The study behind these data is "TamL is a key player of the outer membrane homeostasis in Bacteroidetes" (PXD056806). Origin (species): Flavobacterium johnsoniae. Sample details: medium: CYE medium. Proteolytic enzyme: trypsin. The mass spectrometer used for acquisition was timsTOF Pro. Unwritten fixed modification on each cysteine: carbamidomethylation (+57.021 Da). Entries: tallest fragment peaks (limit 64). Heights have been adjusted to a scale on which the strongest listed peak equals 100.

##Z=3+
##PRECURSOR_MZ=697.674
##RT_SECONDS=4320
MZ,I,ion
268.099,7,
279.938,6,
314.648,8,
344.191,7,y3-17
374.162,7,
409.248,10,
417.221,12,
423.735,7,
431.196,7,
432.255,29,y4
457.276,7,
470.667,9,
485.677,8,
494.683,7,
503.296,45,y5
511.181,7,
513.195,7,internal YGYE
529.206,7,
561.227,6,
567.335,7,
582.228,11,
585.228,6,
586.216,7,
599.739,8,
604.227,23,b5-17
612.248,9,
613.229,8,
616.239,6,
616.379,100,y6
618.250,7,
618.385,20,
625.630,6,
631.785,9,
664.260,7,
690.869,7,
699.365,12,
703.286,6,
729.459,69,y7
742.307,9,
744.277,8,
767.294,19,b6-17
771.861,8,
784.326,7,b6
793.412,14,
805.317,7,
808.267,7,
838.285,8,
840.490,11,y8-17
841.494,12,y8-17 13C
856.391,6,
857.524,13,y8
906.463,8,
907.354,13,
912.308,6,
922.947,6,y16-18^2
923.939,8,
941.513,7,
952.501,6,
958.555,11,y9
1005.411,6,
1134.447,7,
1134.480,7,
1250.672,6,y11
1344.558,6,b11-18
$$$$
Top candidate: EVYDNYGYETQILAASVR
P(correct): 0.90
Also possible: none close
Modifications: none | Formula: C93H139N23O32 | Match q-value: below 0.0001